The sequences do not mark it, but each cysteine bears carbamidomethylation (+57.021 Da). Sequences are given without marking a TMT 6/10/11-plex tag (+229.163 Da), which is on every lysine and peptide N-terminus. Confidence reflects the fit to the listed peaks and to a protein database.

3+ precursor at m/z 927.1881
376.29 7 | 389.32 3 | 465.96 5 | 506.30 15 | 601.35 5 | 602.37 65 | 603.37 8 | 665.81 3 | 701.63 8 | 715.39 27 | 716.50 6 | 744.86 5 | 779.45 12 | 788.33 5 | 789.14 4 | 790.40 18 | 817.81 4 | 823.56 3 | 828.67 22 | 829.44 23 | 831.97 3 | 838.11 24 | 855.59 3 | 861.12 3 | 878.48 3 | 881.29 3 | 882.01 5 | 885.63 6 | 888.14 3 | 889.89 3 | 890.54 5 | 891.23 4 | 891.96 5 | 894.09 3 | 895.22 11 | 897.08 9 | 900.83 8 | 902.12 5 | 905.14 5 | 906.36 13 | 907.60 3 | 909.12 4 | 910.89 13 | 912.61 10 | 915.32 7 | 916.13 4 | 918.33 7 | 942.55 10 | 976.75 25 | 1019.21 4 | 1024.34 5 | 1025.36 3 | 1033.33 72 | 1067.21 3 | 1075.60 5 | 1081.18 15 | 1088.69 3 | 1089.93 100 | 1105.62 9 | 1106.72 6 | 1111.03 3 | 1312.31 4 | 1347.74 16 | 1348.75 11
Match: MKPDAELSASSVYNLLPEK
Confidence: 0.99
Mods: only the fixed ones
Matched intensity: 64%
Bond coverage: 10 of 18
From protein: Alpha-2-macroglobulin (A2M, P01023)
Precursor neutral mass: 2778.542 Da
Peptide ends: one end was not made by the enzyme
Peak assignments:
mz,ion
376.29,y1+
602.37,y3+
603.37,y3+ isotope
665.81,b8++
715.39,y4+
716.50,y4+ isotope
744.86,b10++
779.45,b11-H2O++
788.33,b11++
828.67,y5+
829.44,b12-NH3++ or b12-H2O++
838.11,b12++
889.89,y14++
910.89,b13-H2O++ or b13-NH3++
912.61,b4-H2O+
942.55,y6+
976.75,b14++
1033.33,b15++
1089.93,b16++
1105.62,y7+
1106.72,y7+ isotope

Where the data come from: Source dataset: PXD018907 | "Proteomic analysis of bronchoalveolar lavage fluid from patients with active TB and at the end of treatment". Biological source: Homo sapiens. Recorded for this sample: material: bronchoalveolar lavage fluid supernatant; mixed groups: active TB pretreatment and end of treatment in one TMT set; extract: albumin and IgG depleted, C18 StageTip fractionated peptides; fraction: fraction 6. Protease: trypsin. Instrument and fragmentation method: Orbitrap Fusion Lumos, CID. Fragments were measured at unit resolution, so match them within 0.5 m/z.